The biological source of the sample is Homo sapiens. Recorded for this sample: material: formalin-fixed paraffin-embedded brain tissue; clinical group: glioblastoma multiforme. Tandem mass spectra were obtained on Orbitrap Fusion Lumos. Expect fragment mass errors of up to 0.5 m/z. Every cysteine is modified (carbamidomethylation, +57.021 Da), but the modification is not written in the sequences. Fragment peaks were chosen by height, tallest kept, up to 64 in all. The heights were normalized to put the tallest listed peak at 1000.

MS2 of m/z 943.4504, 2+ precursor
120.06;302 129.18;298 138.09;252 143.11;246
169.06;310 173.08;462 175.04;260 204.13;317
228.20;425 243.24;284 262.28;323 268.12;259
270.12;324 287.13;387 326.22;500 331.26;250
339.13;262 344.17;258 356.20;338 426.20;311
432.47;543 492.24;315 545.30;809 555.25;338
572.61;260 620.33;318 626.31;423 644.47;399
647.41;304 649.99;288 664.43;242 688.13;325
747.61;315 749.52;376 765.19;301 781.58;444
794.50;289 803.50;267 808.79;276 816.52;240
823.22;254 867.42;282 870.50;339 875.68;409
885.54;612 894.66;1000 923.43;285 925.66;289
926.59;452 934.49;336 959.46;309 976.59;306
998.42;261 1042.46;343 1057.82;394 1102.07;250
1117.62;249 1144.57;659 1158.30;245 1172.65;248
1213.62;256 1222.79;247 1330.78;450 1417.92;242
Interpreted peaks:
262.28 → y2 +DK
432.47 → y4 +GL
545.30 → y5 +L
781.58 → y7 +HV
1057.82 → y9 +LY
1330.78 → y12 +GES
1417.92 → y13 +S
803.50 → y15(2+) +ST
870.50 → b16(2+)
129.18 → y1-H2O
794.50 → y15-H2O(2+)
270.12 → b3-H3PO4
644.47 → y6 or b7-H3PO4
1144.57 → y10 or b11-H3PO4
894.66 → precursor-H3PO4(2+)
934.49 → precursor-H2O(2+)
Call: S[+79.9663]LSTSGESLYHVLGLDK (more likely than not); else SLS[+79.9663]TSGESLYHVLGLDK (less likely)
Protein match: DnaJ homolog subfamily C member 5 (DNAJC5, Q9H3Z4); Residues: 8-24; Taxon: Homo sapiens; Neutral mass: 1884.886 Da